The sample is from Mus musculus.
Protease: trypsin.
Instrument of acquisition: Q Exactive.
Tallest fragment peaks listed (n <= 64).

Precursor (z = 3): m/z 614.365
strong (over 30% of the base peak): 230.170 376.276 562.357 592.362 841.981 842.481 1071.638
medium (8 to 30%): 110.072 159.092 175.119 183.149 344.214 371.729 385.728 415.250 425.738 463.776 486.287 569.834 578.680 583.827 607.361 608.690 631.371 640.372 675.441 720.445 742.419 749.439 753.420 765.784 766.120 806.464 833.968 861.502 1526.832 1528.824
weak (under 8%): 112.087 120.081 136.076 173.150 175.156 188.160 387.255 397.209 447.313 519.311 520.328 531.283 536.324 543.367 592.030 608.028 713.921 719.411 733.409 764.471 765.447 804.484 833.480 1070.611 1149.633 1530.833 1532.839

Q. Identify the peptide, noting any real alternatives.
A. [+229.1629]-NAAQRPLGELWK[+229.1629]
Estimated probability: 99%
Close rivals: n/a

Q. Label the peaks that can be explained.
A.
ion	m/z
imm(R-17)	112.087
imm(W)	159.092
cleaved tag	230.170
b1	344.214
y1	376.276
b5^2+	385.728
a2	387.255
internal PLGE	397.209
b2	415.250
b6-17^2+	425.738
b3	486.287
b8^2+	519.311
y7^2+	536.324
y2	562.357
b9^2+	583.827
precursor-17^3+	608.690
b10-18^2+	631.371
b10^2+	640.372
y3	675.441
y10^2+	713.921
b11^2+	733.409
y11^2+	749.439
b5-17	753.420
y4	804.484
y5	861.502
y7	1071.638
b9-17	1149.633